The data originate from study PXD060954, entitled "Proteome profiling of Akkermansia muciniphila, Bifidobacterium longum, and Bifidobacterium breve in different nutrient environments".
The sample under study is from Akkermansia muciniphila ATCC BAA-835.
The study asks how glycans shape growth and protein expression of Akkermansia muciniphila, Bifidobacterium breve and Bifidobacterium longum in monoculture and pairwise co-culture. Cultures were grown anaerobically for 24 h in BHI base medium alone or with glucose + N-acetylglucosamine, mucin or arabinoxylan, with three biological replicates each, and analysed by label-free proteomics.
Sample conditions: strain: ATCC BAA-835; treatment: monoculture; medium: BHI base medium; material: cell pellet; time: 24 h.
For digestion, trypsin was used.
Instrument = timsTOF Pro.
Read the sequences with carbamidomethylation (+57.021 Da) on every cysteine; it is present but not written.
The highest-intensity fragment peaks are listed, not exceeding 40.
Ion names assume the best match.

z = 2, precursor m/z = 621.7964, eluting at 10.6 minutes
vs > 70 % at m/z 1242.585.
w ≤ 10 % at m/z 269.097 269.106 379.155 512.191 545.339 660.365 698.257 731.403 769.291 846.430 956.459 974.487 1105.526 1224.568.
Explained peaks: 545.34 [y5], 660.37 [y6], 731.40 [y7], 846.43 [y8], 974.49 [y9], 1105.53 [y10], 269.11 [b2], 512.19 [b4], 698.26 [b6], 769.29 [b7], 379.16 [b3-H2O], 1242.59 [prec]
Candidate sequences:
1. HMQDADALSVR: 99%
Modified residues: none
Calculated monoisotopic mass: 1241.5823 Da
Share of listed intensity explained: 95%
Bond coverage: 7 of 10
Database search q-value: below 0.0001
Organism: Akkermansia muciniphila
Stretches of unproven order: L8-R11